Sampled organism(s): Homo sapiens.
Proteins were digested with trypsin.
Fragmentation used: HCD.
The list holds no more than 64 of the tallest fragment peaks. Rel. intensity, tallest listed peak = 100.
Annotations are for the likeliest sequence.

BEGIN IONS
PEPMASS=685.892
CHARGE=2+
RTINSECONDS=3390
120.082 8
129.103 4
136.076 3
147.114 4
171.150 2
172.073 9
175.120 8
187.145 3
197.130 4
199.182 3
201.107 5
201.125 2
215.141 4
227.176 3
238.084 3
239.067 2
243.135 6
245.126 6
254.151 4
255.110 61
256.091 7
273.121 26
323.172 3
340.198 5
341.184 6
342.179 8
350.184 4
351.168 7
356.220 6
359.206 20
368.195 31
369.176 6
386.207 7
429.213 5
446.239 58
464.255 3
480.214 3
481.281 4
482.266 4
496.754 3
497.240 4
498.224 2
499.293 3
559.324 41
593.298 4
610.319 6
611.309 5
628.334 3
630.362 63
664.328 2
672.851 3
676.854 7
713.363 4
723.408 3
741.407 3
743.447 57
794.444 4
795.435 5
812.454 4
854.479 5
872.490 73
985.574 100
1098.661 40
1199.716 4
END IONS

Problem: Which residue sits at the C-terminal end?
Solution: Arginine, R.

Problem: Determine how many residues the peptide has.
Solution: Residue count: 13.

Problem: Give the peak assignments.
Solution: 172.073 b2, 175.120 y1, 187.145 internal TI-CO, 197.130 internal TI-H2O, 199.182 internal IL-CO, 201.125 internal IS, 215.141 internal TI, 227.176 internal IL, 243.135 internal LQ[+0.9840], 245.126 a3, 255.110 b3-H2O, 256.091 b3-NH3, 273.121 b3, 342.179 y3-NH3, 356.220 internal ILQ[+0.9840], 359.206 y3, 368.195 b4-H2O, 369.176 b4-NH3, 386.207 b4, 429.213 y4-NH3, 446.239 y4, 481.281 b5-H2O, 482.266 b5-NH3, 499.293 b5, 559.324 y5, 610.319 b6-H2O, 611.309 b6-NH3, 628.334 b6, 630.362 y6, 723.408 b7-H2O, 743.447 y7, 794.444 b8-H2O, 795.435 b8-NH3, 812.454 b8, 854.479 y8-H2O, 872.490 y8, 985.574 y9, 1098.661 y10, 1199.716 y11

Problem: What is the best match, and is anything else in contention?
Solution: NGTILQ[+0.9840]LAISPSR 0.99